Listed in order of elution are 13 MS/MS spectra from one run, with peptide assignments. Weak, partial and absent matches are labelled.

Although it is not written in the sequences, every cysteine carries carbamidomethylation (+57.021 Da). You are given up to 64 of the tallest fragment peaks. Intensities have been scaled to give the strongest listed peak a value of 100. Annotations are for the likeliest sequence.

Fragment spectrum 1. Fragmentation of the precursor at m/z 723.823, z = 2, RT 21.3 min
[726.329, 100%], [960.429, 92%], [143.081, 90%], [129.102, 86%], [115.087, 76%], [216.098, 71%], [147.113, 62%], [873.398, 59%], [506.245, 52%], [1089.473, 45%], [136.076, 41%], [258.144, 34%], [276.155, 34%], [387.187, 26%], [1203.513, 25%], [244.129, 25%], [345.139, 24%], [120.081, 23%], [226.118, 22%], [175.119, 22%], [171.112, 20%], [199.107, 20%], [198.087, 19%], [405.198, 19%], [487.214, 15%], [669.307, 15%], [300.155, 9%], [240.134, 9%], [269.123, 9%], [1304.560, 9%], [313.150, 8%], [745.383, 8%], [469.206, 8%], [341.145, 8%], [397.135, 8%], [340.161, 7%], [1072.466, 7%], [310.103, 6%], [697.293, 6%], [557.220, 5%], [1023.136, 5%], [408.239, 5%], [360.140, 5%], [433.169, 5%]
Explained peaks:
ion	m/z
y_1 +K	147.11
y_2 +E	276.16
y_3 +E	405.20
y_4 +T	506.25
y_5 +Y	669.31
y_6 +G	726.33
y_7 +F	873.40
y_8 +S	960.43
y_9 +E	1089.47
y_10 +N	1203.51
y_11 +T	1304.56
b_2 +AA	143.08
b_3 +T	244.13
b_5 +NE	487.21
y_1-H2O	129.10
y_2-H2O	258.14
y_3-H2O	387.19
b_3-H2O	226.12
b_4-H2O	340.16
b_4-NH3	341.15
b_5-H2O	469.21
b_6-NH3	557.22
a_2	115.09
TN-H2O internal	198.09
TN internal	216.10
TNE internal	345.14
TEE internal	360.14
F immonium	120.08
Y immonium	136.08
Proposed peptides:
  AATNESFGYTEEK	moderate

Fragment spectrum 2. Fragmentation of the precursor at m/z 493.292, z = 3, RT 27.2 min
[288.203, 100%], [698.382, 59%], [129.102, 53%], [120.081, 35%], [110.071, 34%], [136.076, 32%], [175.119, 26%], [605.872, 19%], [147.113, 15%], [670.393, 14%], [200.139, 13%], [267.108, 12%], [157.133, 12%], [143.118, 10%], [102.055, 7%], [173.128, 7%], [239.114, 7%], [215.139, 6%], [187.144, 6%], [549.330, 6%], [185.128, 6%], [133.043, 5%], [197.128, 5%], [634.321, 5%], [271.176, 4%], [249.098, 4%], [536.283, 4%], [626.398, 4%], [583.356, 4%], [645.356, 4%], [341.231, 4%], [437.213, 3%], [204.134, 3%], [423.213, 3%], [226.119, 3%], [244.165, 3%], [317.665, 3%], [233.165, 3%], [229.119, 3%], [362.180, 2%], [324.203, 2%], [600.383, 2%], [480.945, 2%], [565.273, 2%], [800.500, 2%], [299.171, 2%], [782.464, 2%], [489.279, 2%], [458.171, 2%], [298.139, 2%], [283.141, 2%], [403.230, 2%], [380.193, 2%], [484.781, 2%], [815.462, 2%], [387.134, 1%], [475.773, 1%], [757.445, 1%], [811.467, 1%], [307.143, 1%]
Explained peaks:
ion	m/z
y_1 +R	175.12
y_10^2	549.33
y_11^2 +I	605.87
y_12^2 +E	670.39
b_2 +HE	267.11
b_3 +I	380.19
b_4 +G	437.21
b_5 +Q	565.27
b_5^2	283.14
y_7-NH3	782.46
b_2-H2O	249.10
b_3-H2O	362.18
a_2	239.11
IGQ internal	299.17
ALR internal	341.23
E immonium	102.06
H immonium	110.07
Proposed peptides:
  HEIGQIAVNALRR selected as M+1	high

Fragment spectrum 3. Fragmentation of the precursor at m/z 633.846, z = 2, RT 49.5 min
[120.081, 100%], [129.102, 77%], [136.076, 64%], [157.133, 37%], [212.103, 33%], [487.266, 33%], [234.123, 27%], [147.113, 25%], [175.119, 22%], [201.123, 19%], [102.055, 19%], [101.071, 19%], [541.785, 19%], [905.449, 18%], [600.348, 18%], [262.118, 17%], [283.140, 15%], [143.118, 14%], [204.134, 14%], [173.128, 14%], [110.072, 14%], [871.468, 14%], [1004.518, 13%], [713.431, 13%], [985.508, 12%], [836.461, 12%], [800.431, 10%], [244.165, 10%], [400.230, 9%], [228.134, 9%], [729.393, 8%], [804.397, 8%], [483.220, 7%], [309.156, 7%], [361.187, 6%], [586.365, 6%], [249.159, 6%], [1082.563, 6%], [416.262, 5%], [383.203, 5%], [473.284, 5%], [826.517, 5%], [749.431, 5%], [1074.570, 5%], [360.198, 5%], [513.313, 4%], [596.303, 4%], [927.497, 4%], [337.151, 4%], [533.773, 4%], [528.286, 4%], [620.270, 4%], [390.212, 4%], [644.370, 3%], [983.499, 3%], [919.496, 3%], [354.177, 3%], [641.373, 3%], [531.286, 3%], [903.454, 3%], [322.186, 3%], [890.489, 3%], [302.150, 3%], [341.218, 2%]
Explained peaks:
ion	m/z
y_1 +K	147.11
y_2 +G	204.13
y_3 +W	390.21
y_4 +P	487.27
y_5 +L	600.35
y_6 +E	729.39
y_7 +A	800.43
y_8 +A	871.47
y_9 +N	985.51
y_10 +P	1082.56
y_10^2	541.79
y_1-H2O	129.10
a_2	157.13
PNA internal	283.14
PNAA internal	354.18
PNAAE internal	483.22
PNAAEL internal	596.30
E immonium	102.06
Proposed peptides:
  AIPNAAELPWGK	very high

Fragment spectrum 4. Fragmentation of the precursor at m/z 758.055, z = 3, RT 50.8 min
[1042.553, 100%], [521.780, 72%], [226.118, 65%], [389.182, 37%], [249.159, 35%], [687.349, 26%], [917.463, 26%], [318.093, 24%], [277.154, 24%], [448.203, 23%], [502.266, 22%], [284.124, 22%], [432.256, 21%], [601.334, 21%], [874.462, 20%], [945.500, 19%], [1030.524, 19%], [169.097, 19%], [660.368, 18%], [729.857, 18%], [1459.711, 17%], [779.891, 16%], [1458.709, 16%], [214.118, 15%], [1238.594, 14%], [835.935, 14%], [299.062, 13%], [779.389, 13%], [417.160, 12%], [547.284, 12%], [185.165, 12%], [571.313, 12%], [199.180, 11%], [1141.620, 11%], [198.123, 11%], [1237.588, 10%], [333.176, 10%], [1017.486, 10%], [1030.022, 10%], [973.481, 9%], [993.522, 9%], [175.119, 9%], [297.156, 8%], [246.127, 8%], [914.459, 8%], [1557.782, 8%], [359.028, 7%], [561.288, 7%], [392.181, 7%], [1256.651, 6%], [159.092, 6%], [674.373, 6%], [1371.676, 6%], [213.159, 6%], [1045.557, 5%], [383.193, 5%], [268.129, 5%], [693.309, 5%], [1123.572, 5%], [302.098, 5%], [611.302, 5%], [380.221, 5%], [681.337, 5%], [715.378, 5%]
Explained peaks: no ion series assigned
Proposed peptides: not identified

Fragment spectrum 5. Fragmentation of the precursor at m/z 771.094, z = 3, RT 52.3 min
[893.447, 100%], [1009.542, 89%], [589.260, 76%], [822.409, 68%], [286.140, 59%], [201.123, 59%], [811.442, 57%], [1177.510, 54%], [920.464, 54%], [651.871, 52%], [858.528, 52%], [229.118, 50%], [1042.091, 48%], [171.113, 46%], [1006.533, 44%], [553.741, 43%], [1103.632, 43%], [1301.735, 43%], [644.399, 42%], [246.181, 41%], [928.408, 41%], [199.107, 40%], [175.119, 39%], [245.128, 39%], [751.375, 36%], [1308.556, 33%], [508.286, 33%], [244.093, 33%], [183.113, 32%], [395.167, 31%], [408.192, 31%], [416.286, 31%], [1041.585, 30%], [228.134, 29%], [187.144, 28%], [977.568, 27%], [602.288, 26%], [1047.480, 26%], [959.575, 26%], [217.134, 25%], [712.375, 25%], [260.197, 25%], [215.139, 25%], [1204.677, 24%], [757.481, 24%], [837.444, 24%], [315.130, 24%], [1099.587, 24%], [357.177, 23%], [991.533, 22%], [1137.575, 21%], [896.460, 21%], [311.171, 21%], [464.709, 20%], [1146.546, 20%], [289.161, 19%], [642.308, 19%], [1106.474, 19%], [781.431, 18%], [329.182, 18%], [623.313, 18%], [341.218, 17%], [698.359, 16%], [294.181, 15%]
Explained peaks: no ion series assigned
Proposed peptides: unassigned

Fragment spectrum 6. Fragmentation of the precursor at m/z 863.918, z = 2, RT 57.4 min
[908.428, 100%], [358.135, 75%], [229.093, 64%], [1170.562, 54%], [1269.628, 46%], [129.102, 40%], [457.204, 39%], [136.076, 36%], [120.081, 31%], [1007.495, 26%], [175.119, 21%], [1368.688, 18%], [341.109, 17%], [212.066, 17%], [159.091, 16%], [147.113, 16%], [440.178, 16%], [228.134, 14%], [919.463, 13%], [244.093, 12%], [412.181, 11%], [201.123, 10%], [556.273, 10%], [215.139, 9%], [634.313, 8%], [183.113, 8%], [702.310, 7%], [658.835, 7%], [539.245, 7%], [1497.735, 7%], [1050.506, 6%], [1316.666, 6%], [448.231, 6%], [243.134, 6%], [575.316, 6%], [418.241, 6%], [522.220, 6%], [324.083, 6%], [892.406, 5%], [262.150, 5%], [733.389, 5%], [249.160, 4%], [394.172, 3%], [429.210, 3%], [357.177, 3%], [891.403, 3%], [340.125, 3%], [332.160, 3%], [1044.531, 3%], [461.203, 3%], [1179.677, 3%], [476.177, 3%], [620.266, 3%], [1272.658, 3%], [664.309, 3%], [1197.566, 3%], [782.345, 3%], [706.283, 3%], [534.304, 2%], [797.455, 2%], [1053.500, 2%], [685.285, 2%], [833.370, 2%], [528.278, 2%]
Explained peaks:
ion	m/z
y_1 +R	175.12
y_3 +CI	448.23
y_5 +SE	664.31
y_7 +PF	908.43
y_8 +V	1007.50
y_9 +Y	1170.56
y_10 +V	1269.63
y_11 +V	1368.69
y_12 +E	1497.74
b_2 +NN	229.09
b_3 +E	358.14
b_4 +V	457.20
b_5 +V	556.27
y_7-NH3	891.40
b_2-NH3	212.07
b_3-H2O	340.13
b_3-NH3	341.11
b_4-NH3	440.18
b_5-NH3	539.25
b_6-NH3	702.31
a_4	429.21
a_5	528.28
NE internal	244.09
PFS internal	332.16
PFSE internal	461.20
F immonium	120.08
Y immonium	136.08
y_7-NH3 M+1	892.41
Proposed peptides:
  NNEVVYVPFSECIR selected as M+1	very high

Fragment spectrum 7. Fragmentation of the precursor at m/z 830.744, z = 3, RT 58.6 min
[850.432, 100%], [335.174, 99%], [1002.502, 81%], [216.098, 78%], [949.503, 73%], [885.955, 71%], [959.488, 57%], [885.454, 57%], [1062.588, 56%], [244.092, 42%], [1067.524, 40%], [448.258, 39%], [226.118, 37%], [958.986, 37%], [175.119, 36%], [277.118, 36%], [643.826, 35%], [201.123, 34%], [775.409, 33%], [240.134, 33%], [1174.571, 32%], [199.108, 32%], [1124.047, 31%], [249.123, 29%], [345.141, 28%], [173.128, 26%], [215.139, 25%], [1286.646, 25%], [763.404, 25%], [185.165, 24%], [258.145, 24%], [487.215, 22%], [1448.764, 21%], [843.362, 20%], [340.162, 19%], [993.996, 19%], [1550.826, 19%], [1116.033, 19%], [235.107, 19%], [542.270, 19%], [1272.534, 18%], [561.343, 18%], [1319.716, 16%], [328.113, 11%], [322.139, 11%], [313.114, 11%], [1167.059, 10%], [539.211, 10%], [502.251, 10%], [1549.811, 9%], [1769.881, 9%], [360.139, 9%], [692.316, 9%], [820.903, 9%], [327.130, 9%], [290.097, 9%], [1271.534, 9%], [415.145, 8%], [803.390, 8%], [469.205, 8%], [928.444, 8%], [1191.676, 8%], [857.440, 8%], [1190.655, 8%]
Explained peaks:
ion	m/z
y_3 +GMK	335.17
y_4 +I	448.26
y_5 +I	561.34
y_7 +SD	763.40
y_8 +S	850.43
y_9 +V	949.50
y_10 +L	1062.59
y_12 +EK	1319.72
y_13 +E	1448.76
y_14 +T	1549.81
y_14^2	775.41
y_16 +GY	1769.88
y_16^2	885.45
y_17^2 +F	958.99
y_18^2 +S	1002.50
y_20^2 +NE	1124.05
y_21^2 +T	1174.57
b_5	487.22
y_18-NH3^2	994.00
b_3-H2O	226.12
b_4-H2O	340.16
b_5-H2O	469.21
TN internal	216.10
SF internal	235.11
EK-H2O internal	240.13
NE internal	244.09
EK internal	258.15
SSD internal	290.10
GYT internal	322.14
TNE-H2O internal	327.13
TNE internal	345.14
TEE internal	360.14
y_16^2 M+1	885.96
y_17^2 M+1	959.49
Proposed peptides:
  AATNESFGYTEEKLVSSDIIGMK	moderate

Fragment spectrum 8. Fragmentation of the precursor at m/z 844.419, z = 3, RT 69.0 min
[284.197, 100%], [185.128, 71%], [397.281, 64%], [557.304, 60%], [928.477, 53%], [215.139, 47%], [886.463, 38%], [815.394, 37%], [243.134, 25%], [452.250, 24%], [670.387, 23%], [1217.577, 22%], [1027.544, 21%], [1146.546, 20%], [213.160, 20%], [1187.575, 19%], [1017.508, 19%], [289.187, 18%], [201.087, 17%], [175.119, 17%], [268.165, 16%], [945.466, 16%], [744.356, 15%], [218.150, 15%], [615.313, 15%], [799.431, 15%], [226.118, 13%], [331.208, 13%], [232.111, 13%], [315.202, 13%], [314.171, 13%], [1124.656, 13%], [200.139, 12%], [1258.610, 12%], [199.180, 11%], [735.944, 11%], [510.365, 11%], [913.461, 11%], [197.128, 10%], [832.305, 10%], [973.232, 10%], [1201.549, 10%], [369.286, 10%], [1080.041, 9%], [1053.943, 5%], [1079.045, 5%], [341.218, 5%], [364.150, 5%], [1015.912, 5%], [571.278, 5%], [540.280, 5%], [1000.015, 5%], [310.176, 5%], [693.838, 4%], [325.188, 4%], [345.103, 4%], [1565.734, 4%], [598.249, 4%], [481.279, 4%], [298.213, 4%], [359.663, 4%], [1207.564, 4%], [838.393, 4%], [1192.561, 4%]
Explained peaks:
ion	m/z
y_2 +AK	218.15
y_3 +A	289.19
y_4 +Y	452.25
y_5 +Y	615.31
y_6 +E	744.36
y_7 +A	815.39
y_8 +L	928.48
y_9 +V	1027.54
y_10 +C	1187.58
y_11 +A	1258.61
b_2 +AI	185.13
b_3 +V	284.20
b_4 +I	397.28
b_5 +I	510.37
y_2-H2O	200.14
a_4	369.29
AE internal	201.09
IV internal	213.16
LAE internal	314.17
IIGG internal	341.22
GGDD internal	345.10
AEY internal	364.15
Proposed peptides:
  AIVIIGGDDSNTNACVLAEYYAAK selected as M+3	high
  AIVIIGGDDSN[Deamidated]TNACVLAEYYAAK selected as M+2	very low
  AIVIIGGDDSNTN[Deamidated]ACVLAEYYAAK selected as M+2	very low
The 1 Da shift has two readings: isotope or deamidation.

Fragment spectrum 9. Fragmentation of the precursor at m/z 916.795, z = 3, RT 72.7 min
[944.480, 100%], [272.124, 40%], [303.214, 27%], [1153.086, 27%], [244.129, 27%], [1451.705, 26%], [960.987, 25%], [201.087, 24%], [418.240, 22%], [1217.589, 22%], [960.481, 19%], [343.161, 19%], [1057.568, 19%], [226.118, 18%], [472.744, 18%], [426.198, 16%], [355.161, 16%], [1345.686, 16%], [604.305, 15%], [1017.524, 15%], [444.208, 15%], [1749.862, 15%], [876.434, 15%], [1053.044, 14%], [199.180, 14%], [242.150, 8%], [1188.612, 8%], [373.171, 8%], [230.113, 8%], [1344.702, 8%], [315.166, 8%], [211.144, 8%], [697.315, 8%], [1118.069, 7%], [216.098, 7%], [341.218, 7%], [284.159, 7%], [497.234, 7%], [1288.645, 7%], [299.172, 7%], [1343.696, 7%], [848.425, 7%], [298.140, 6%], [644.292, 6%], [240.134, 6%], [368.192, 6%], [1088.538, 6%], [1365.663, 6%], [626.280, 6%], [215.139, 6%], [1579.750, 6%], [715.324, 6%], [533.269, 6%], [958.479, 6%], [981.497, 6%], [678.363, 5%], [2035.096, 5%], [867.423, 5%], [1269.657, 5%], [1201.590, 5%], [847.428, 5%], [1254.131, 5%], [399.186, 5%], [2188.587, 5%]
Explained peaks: no ion series assigned
Proposed peptides: unassigned

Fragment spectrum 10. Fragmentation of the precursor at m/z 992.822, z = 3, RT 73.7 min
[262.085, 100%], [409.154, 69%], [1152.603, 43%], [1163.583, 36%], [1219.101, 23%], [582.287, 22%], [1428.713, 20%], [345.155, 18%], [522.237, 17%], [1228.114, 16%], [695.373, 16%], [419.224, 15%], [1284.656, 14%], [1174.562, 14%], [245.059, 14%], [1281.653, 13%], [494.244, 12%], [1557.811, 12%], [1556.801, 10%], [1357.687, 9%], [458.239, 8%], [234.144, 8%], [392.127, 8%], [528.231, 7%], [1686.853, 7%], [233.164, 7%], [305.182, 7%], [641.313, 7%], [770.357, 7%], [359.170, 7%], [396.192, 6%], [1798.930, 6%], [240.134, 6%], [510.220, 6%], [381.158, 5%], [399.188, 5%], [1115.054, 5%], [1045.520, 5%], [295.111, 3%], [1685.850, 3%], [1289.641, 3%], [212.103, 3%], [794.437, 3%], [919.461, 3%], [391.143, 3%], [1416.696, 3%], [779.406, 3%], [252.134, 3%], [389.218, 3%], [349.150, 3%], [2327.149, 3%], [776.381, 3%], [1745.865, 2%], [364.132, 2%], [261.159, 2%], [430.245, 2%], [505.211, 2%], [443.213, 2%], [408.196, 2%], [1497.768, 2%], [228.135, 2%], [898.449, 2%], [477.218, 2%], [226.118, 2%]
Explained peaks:
ion	m/z
y_2 +SK	234.14
y_3 +A	305.18
y_4 +N	419.22
y_5 +Y	582.29
y_6 +I	695.37
y_7 +V	794.44
y_10 +PNF	1152.60
y_11 +E	1281.65
y_12 +F	1428.71
y_13 +K	1556.80
y_14 +E	1685.85
y_15 +L	1798.93
y_19^2	1115.05
y_20^2 +P	1163.58
y_23^2 +FIQ	1357.69
b_2 +NM[Oxidation]	262.09
b_3 +F	409.15
b_4 +I	522.24
y_21-NH3^2	1219.10
b_2-NH3	245.06
b_3-CH4SO	345.16
b_3-H2O	391.14
b_3-NH3	392.13
b_4-CH4SO	458.24
b_4-NH3	505.21
a_3	381.16
a_4	494.24
PN internal	212.10
QP internal	226.12
FI-CO internal	233.16
FI internal	261.16
M[Oxidation]F internal	295.11
YNA internal	349.15
PNF internal	359.17
FIQ internal	389.22
PTAE internal	399.19
M[Oxidation]FI internal	408.20
AEEL internal	443.21
PTAEE internal	528.23
PTAEEL internal	641.31
y_13 M+1	1557.81
y_14 M+1	1686.85
Proposed peptides:
  NM[Oxidation]FIQPTAEELEKFEPNFVIYNASK selected as M+1	high
  NM[Oxidation]FIQ[Deamidated]PTAEELEKFEPNFVIYNASK	very low
The 1 Da shift has two readings: isotope or deamidation.

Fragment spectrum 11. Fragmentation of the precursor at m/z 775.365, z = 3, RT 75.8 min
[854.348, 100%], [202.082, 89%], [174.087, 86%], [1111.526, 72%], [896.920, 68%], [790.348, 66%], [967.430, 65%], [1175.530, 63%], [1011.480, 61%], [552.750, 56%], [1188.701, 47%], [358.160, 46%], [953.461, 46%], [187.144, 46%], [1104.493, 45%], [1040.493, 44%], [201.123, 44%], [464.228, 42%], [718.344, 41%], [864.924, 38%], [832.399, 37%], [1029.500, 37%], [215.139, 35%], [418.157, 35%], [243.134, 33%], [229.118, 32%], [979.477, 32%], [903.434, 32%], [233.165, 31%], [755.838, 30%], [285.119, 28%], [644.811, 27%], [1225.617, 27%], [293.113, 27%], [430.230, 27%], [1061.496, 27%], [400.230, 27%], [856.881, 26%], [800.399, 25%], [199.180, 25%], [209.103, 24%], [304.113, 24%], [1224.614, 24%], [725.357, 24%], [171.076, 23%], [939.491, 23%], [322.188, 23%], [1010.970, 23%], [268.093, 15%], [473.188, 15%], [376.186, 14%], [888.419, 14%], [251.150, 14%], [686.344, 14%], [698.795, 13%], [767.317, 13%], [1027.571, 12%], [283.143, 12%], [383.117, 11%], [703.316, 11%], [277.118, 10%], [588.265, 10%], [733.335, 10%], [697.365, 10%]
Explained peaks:
ion	m/z
y_4	464.23
y_7 +GMD	767.32
y_8 +S	854.35
y_9 +I	967.43
y_10 +H	1104.49
y_10^2	552.75
y_11 +A	1175.53
y_11^2	588.27
y_12^2 +I	644.81
y_13^2 +F	718.34
y_15^2 +DL	832.40
y_16^2 +E	896.92
y_17^2 +L	953.46
y_18^2 +D	1010.97
y_19^2 +T	1061.50
b_2 +NS	202.08
b_4 +TD	418.16
y_4-CH4SO	400.23
y_7-CH4SO	703.32
y_8-CH4SO	790.35
y_9-CH4SO	903.43
y_10-CH4SO	1040.49
y_11-CH4SO	1111.53
y_12-CH4SO	1224.61
y_13-CH4SO^2	686.34
y_15-CH4SO^2	800.40
y_16-CH4SO^2	864.92
y_19-CH4SO^2	1029.50
b_3-H2O	285.12
a_2	174.09
IS internal	201.12
AH internal	209.10
LE-CO internal	215.14
DL internal	229.12
LE internal	243.13
HI internal	251.15
STD internal	304.11
IAH internal	322.19
DLE internal	358.16
DLF internal	376.19
DLED internal	473.19
y_18^2 M+1	1011.48
y_12-CH4SO M+1	1225.62
Proposed peptides:
  NSTDLEDLFIAHISGMDAM[Oxidation]AR selected as M+1	high

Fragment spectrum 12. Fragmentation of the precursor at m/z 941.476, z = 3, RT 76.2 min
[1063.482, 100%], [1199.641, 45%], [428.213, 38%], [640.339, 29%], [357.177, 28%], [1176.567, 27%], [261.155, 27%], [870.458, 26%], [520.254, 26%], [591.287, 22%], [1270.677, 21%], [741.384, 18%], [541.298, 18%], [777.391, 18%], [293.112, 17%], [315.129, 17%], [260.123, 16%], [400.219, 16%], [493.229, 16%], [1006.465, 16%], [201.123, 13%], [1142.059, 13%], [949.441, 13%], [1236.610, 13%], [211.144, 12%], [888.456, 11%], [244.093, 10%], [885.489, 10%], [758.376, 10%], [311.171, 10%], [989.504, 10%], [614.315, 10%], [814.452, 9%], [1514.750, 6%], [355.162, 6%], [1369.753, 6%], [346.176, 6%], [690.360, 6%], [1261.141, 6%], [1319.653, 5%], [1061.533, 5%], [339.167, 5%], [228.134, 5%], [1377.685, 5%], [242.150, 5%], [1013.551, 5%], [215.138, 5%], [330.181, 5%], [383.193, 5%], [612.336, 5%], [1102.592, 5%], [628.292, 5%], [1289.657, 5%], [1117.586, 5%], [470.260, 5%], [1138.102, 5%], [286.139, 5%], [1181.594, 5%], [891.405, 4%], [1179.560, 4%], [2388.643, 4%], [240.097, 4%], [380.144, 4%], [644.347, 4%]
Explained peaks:
ion	m/z
y_2 +NK	261.16
y_4 +CV	520.25
y_5 +A	591.29
y_6 +V	690.36
y_7 +S	777.39
y_9 +GD	949.44
y_10 +G	1006.47
y_11 +G	1063.48
y_12 +I	1176.57
y_13 +L	1289.66
b_3 +AIG	242.15
b_13^2	614.32
y_24-H2O^2	1181.59
b_16-H2O	1514.75
b_16-NH3^2	758.38
IGG internal	228.13
N[Deamidated]GA internal	244.09
Proposed peptides:
  AIGEAIAEATKN[Deamidated]GAFSLIGGGDSVACVNK selected as M+1	high

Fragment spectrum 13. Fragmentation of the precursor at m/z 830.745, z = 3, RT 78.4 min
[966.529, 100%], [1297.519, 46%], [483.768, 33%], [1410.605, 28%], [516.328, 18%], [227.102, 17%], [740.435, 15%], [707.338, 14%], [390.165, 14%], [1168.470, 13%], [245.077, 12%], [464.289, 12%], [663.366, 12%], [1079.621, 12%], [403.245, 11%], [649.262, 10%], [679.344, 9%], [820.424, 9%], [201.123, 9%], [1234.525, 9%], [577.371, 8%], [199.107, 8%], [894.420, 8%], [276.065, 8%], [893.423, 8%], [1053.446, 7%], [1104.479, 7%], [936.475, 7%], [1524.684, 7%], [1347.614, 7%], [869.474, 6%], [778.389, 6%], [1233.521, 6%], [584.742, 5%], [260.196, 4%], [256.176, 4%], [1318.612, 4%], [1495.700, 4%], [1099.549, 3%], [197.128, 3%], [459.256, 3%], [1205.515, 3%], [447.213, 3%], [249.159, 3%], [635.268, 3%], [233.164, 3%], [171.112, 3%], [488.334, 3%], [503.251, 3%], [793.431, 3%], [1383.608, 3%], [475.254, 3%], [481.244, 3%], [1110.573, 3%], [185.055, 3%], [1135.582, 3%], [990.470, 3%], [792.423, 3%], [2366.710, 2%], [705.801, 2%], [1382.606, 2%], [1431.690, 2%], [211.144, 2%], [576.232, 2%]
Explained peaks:
ion	m/z
y_3^2 +FVK	197.13
b_2 +RV	256.18
b_3 +F	403.25
b_4 +I	516.33
b_5 +M[Oxidation]	663.37
b_6 +D	778.39
b_7 +N[Deamidated]	893.42
b_7^2	447.21
b_8 +C	1053.45
a_4	488.33
b_7 M+1	894.42
Proposed peptides:
  RVFIM[Oxidation]DN[Deamidated]CEELIPEYLGFVK selected as M+1	very low

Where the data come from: The protein sample was treated with trypsin for digestion. Measured on Q Exactive HF.